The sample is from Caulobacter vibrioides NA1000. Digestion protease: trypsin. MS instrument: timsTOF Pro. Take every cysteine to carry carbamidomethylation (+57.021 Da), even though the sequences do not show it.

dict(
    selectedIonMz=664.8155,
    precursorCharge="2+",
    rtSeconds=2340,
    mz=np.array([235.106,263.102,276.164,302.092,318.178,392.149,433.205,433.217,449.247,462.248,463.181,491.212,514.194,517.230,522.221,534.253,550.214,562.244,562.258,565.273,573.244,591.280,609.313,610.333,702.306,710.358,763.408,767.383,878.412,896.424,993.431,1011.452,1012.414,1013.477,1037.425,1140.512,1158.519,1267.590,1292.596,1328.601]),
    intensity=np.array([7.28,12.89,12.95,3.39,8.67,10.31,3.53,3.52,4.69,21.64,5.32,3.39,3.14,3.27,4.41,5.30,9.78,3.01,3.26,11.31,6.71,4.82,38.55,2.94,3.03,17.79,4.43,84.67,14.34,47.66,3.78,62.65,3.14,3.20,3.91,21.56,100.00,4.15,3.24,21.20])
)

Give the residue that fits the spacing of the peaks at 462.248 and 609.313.
The separation is 147.065, consistent with phenylalanine (F) at residue mass 147.068.

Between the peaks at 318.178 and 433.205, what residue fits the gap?
Between the peaks lies a gap of 115.027, matching aspartate (D), for which the residue mass is 115.027.

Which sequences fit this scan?
AVFDEGTFWTR
Probability correct: 0.99

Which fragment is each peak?
235.106 = internal FD-CO, 263.102 = internal FD, 276.164 = y2, 318.178 = b3, 433.205 = b4, 462.248 = y3, 491.212 = internal VFDE, 534.253 = a5, 562.244 = b5, 609.313 = y4, 702.306 = b7-H2O, 710.358 = y5, 767.383 = y6, 878.412 = y7-H2O, 896.424 = y7, 993.431 = y8-H2O, 1011.452 = y8, 1140.512 = y9-H2O, 1158.519 = y9

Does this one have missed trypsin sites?
No.